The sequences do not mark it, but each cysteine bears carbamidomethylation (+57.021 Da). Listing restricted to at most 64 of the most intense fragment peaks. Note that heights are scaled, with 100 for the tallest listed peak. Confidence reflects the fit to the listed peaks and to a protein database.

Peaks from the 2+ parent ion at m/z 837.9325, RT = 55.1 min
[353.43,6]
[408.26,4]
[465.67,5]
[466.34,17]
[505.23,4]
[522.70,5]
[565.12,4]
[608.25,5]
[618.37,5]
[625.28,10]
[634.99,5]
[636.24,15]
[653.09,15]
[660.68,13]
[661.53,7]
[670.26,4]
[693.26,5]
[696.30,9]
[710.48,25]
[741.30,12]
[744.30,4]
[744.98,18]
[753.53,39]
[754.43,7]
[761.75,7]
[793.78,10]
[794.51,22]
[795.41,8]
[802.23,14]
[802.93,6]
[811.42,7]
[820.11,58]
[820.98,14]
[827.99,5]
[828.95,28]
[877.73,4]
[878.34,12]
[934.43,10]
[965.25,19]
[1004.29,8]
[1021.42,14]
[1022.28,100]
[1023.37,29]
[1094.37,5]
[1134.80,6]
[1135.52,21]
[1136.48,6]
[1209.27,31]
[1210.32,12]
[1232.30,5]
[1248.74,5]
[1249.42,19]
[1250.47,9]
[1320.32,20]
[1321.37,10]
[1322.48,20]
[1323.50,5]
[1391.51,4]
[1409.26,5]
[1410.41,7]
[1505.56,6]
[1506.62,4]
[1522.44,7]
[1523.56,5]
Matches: {"APSVANIGSHCDLSLK(+6)": "near certain"}
Elemental formula: C64[13C]6H117N21O24S; Calculated monoisotopic mass: 1673.8502 Da; Share of listed intensity explained: 67%; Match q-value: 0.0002; From protein: Filamin-A (Flna, Q8BTM8); Organism: Mus musculus; Neutral mass: 1673.850 Da
Peak labels: y4 (466.34), y6 (741.30), y7 (878.34), y8 (965.25), y9 (1022.28), y10 (1135.52), y11 (1249.42), y12 (1320.32), y12^2 (660.68), y14^2 (753.53), y15^2 (802.23), b7 (653.09), b10 (934.43), b11 (1094.37), b12 (1209.27), b13 (1322.48), b15 (1522.44), y9-18 (1004.29), y11-17 (1232.30), b5-18 (408.26), b7-17 (636.24), b8-17 (693.26), b14-18 (1391.51), b15-17 (1505.56), a7 or y11^2 (625.28), y13^2 or b8 (710.48), parent-18^2 (828.95), y9 13C (1023.37), y10 13C (1136.48), b12 13C (1210.32), y11 13C (1250.47), y12 13C (1321.37), b13 13C (1323.50), b15 13C (1523.56)

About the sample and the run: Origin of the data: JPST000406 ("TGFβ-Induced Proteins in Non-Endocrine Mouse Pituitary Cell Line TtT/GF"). The material is from Mus musculus. Sample details: strain: TtT/GF; material: cultured cells; silac mix: vehicle (light) and TGFβ (heavy); fraction: fraction 16. Digest: trypsin. The data come from LTQ Orbitrap. Fragment tolerance: 0.5 m/z.